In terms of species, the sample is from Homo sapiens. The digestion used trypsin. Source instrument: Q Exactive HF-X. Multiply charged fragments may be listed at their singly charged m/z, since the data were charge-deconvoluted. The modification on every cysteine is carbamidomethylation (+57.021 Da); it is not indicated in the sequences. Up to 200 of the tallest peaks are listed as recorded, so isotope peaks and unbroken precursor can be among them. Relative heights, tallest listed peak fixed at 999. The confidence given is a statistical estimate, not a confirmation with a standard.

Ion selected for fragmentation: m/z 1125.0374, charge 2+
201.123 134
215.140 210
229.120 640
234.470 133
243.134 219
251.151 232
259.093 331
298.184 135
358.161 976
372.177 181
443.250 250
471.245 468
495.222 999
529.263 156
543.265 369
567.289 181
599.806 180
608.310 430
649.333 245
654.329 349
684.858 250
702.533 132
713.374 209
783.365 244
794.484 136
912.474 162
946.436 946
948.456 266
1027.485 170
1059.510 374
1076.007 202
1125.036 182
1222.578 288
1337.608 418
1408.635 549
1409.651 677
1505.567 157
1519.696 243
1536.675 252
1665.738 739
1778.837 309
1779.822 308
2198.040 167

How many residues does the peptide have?
19 residues long.

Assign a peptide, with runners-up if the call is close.
VEEILEQADYLYESGETEK[Label:2H(4)] (prob. 99%)

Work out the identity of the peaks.
567.289 [y5], 654.329 [y6], 783.365 [y7], 946.436 [y8], 1059.510 [y9], 1222.578 [y10], 1337.608 [y11], 1408.635 [y12], 1536.675 [y13], 1665.738 [y14], 1778.837 [y15], 229.120 [b2], 358.161 [b3], 471.245 [b4], 713.374 [b6], 912.474 [b8], 1027.485 [b9], 1519.696 [y13-NH3], 201.123 [a2], 443.250 [a4], 1125.036 [precursor++], 215.140 [int EI-CO], 243.134 [int EI], 259.093 [int EE], 372.177 [int EEI], 1409.651 [y12 isotope]

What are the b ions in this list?
b2, b3, b4, b6, b8 and b9.

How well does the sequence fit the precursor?
Error +1.3 ppm vs. calculated m/z 1125.0359.